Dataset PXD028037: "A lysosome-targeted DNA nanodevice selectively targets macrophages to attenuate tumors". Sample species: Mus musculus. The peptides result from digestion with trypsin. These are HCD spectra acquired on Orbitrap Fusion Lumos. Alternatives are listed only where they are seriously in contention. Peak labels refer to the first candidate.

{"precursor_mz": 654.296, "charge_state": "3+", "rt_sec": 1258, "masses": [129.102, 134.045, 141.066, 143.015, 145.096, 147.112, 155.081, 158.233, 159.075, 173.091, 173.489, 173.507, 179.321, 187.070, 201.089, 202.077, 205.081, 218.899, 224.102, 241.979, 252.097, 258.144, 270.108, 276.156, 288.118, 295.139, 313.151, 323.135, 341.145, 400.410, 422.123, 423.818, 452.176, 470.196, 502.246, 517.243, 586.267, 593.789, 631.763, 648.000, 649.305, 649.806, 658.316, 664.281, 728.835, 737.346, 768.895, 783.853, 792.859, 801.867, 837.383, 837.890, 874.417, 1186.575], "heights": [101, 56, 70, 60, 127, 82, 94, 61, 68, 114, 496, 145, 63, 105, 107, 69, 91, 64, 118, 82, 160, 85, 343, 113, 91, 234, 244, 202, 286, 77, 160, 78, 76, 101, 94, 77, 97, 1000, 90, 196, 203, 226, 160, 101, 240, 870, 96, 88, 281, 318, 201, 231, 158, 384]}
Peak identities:
mz,ion
593.789,y10^2+
737.346,y13^2+
1186.575,y10
270.108,b3-18
801.867,y14^2+
341.145,b4-18
792.859,y14-18^2+
313.151,internal-PSQ
728.835,y13-17^2+
295.139,internal-PSQ-18
837.890,y15^2+ M+1
649.806,y11-17^2+
649.305,y11-18^2+
837.383,y15^2+
658.316,y11^2+
874.417,y7
145.096,internal-TA-28
173.091,internal-TA
276.156,y2
201.089,internal-AE
187.070,b2
129.102,y1-18
470.196,b5-18
502.246,y4
155.081,internal-TA-18
288.118,b3
258.144,y2-18
147.112,y1
159.075,a2
Leading candidate: EGTAEGTEPSQSERPEEK (almost certain)
Modified residues: none | Molecular formula: C78H125N23O36 | Calculated mass: 1959.8658 Da | Matched intensity: 70% | Cleavages seen: 10 of 17 | Taxon: Mus musculus